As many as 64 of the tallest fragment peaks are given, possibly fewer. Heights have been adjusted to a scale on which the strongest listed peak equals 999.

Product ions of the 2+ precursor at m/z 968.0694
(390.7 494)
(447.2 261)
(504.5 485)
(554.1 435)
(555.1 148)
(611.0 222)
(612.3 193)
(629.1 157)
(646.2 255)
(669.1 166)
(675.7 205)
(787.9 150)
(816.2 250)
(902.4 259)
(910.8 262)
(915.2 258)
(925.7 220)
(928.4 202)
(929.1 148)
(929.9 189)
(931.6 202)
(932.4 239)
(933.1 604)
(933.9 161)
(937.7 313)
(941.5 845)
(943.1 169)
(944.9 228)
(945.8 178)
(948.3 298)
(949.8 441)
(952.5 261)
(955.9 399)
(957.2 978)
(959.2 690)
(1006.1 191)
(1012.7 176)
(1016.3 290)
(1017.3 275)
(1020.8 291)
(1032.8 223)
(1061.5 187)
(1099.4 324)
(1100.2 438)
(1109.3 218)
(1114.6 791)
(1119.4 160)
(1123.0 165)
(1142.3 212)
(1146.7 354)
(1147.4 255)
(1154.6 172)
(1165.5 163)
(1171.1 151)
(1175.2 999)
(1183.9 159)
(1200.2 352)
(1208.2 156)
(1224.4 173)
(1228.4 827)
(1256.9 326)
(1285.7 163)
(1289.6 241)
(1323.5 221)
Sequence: (tmt)-LGVLGFLSTGDQAAK(tmt)
Confidence in the match: firm, 99%
Modified residues: a TMT 6/10/11-plex tag on the N-terminus and a TMT 6/10/11-plex tag on K15
Elemental formula: C82[13C]8H149N19[15N]2O25
Calculated mass: 1934.1243 Da
Precursor error: -0.0 ppm
Intensity explained: 13%
Backbone bonds with an ion: 4 of 14
Observed mass: 1934.124 Da
Identified fragments:
(390.7 494) ?
(447.2 261) y2+
(504.5 485) ?
(554.1 435) ?
(555.1 148) ?
(611.0 222) ?
(612.3 193) b4+
(629.1 157) ?
(646.2 255) y4+
(669.1 166) ?
(675.7 205) ?
(787.9 150) ?
(816.2 250) b6+
(902.4 259) y7-NH3+
(910.8 262) ?
(915.2 258) ?
(925.7 220) ?
(928.4 202) ?
(929.1 148) ?
(929.9 189) ?
(931.6 202) ?
(932.4 239) ?
(933.1 604) ?
(933.9 161) ?
(937.7 313) ?
(941.5 845) ?
(943.1 169) ?
(944.9 228) ?
(945.8 178) ?
(948.3 298) ?
(949.8 441) ?
(952.5 261) ?
(955.9 399) ?
(957.2 978) ?
(959.2 690) precursor-H2O++
(1006.1 191) ?
(1012.7 176) ?
(1016.3 290) ?
(1017.3 275) ?
(1020.8 291) ?
(1032.8 223) ?
(1061.5 187) ?
(1099.4 324) ?
(1100.2 438) ?
(1109.3 218) ?
(1114.6 791) ?
(1119.4 160) y9+
(1123.0 165) ?
(1142.3 212) ?
(1146.7 354) ?
(1147.4 255) ?
(1154.6 172) ?
(1165.5 163) ?
(1171.1 151) ?
(1175.2 999) ?
(1183.9 159) ?
(1200.2 352) ?
(1208.2 156) ?
(1224.4 173) ?
(1228.4 827) ?
(1256.9 326) ?
(1285.7 163) ?
(1289.6 241) b11+
(1323.5 221) y11+

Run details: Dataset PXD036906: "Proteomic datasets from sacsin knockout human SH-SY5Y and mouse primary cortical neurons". The sample under study is from Mus musculus. Digested with trypsin. The fragmentation method was CID. Fragment tolerance: 0.5 m/z.